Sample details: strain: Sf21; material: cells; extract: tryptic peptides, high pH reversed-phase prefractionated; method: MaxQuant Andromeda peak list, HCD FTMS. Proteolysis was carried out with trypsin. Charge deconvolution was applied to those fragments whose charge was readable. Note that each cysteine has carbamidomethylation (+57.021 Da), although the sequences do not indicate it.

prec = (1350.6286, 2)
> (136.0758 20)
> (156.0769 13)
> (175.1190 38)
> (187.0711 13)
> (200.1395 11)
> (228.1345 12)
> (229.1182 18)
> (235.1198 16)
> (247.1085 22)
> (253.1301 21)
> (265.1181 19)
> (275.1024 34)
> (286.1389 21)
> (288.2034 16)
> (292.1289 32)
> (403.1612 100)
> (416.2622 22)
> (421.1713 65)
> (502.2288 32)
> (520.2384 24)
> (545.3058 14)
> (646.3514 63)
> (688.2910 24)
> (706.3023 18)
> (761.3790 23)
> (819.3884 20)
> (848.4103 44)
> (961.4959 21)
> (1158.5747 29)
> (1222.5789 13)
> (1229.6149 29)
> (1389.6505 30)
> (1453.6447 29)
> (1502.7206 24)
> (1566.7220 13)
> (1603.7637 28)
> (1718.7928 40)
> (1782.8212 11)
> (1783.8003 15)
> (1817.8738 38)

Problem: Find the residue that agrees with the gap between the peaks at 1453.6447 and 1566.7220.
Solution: The peaks are 113.0773 apart, matching leucine or isoleucine (L/I) with residue mass 113.0841.

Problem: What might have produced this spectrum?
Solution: EYQVEGIVDTLCANM[Oxidation]LSDTEQLR
How sure: very high, 99%

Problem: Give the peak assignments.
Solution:
imm(Y): 136.0758
y1: 175.1190
internal-EG: 187.0711
internal-QV-CO: 200.1395
internal-QV: 228.1345
internal-VE: 229.1182
a2: 265.1181
b2-H2O: 275.1024
internal-VEG: 286.1389
y2: 288.2034
internal-YQ: 292.1289
b3-H2O: 403.1612
y3: 416.2622
b3: 421.1713
b4-H2O: 502.2288
b4: 520.2384
y4: 545.3058
y5: 646.3514
b6-H2O: 688.2910
b6: 706.3023
y6: 761.3790
b7: 819.3884
y7: 848.4103
y8: 961.4959
y10-CH4SO: 1158.5747
y10: 1222.5789
b11-H2O: 1229.6149
y12-CH4SO: 1389.6505
y12: 1453.6447
y13-CH4SO: 1502.7206
y13: 1566.7220
y15-CH4SO: 1718.7928
y16-CH4SO: 1817.8738

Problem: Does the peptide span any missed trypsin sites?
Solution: None were missed.

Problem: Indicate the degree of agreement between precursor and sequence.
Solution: Error +0.3 ppm vs. calculated m/z 1350.6282.